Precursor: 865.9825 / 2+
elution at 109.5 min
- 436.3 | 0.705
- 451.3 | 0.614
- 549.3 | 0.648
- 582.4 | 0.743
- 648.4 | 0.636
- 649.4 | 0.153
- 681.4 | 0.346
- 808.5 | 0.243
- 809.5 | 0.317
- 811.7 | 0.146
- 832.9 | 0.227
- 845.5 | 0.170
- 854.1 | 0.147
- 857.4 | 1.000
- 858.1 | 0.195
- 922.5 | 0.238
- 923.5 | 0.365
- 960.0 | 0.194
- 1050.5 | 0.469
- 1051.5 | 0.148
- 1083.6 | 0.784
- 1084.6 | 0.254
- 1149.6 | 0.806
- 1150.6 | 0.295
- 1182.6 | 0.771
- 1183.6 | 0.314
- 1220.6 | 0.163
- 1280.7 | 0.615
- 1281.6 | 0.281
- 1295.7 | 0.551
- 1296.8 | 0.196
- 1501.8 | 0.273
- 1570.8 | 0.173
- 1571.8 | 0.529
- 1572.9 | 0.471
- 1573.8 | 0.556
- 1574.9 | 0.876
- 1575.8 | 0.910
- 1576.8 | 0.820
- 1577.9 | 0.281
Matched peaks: {"451.3": "y1 +K[+304.2071]", "582.4": "y2 +M", "681.4": "y3 +V", "809.5": "y4 +Q", "923.5": "y5 +N", "1083.6": "y6 +C[+57.0215]", "1182.6": "y7 +V", "1295.7": "y8 +I", "436.3": "b1 +[+304.2071]-M", "549.3": "b2 +I", "648.4": "b3 +V", "808.5": "b4 +C[+57.0215]", "922.5": "b5 +N", "1050.5": "b6 +Q", "1149.6": "b7 +V", "1280.7": "b8 +M", "649.4": "b3+i", "1051.5": "b6+i", "1084.6": "y6+i", "1150.6": "b7+i", "1183.6": "y7+i", "1281.6": "b8+i", "1296.8": "y8+i"}
Candidate sequences:
1. [+304.2071]-MIVC[+57.0215]NQVMK[+304.2071], 99%
Formula: C62[13C]14H133N15[15N]4O19S3 | Calculated mass: 1729.9538 Da | Error: -2.0 ppm | Share of listed intensity explained: 60% | Backbone bonds with an ion: 8 of 8 | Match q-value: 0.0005 | Organism: Homo sapiens | Precursor neutral mass: 1729.950 Da | Stretches of unproven order: none

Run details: The sample was obtained from Homo sapiens. Conditions of this sample: strain: HEK293A; material: cells; extract: streptavidin pulldown of biotinylated proteins; multiplexed conditions: Galphaq(Q209L)-TurboID, Galphaq(wild type)-TurboID, TurboID-CaaX control. The digesting enzyme was trypsin. Instrument and fragmentation method: Orbitrap Fusion, CID. Fragment masses are of low resolution, good to about 0.5 m/z.